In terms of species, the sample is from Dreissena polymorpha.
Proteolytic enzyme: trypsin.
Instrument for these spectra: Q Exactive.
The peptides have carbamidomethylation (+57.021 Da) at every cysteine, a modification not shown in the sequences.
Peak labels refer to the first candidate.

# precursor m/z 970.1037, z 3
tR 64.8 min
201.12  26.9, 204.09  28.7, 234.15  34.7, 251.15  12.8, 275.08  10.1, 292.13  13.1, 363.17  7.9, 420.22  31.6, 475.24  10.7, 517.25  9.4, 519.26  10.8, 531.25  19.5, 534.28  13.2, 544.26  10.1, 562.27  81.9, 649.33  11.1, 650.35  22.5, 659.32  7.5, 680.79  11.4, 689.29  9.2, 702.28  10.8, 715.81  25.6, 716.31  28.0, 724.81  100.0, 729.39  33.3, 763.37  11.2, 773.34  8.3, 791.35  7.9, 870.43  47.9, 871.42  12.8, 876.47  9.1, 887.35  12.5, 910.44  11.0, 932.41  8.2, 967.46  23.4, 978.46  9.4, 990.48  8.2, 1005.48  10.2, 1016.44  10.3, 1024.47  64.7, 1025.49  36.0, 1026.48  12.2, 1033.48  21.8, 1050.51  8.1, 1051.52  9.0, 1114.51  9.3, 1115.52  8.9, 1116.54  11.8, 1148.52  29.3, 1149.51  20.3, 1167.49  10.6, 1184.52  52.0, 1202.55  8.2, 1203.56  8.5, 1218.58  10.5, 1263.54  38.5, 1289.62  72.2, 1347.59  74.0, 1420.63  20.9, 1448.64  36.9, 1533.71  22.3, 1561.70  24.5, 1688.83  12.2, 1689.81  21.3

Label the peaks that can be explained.
724.81 = b13++, 562.27 = b5, 1347.59 = y11, 1024.47 = y9, 1184.52 = y10, 870.43 = b8, 1263.54 = b11, 1448.64 = b13, 234.15 = y2, 420.22 = y3, 1148.52 = b10, 716.31 = b13-NH3++, 715.81 = b13-H2O++, 1561.70 = b14, 967.46 = y8, 1533.71 = a14, 1033.48 = b9, 1420.63 = a13, 531.25 = y4-NH3, 534.28 = a5, 680.79 = b12-NH3++, 763.37 = y6, 649.33 = y5, 910.44 = y7, 702.28 = internal PPNYDD, 475.24 = b4, 1167.49 = y10-NH3, 1016.44 = b9-NH3, 544.26 = b5-H2O, 275.08 = internal CGG, 517.25 = b9++, 689.29 = b12++, 363.17 = internal FNT, 659.32 = b6

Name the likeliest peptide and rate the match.
RGFNSPPNYDDNALYCGGFNTQWSK (probable)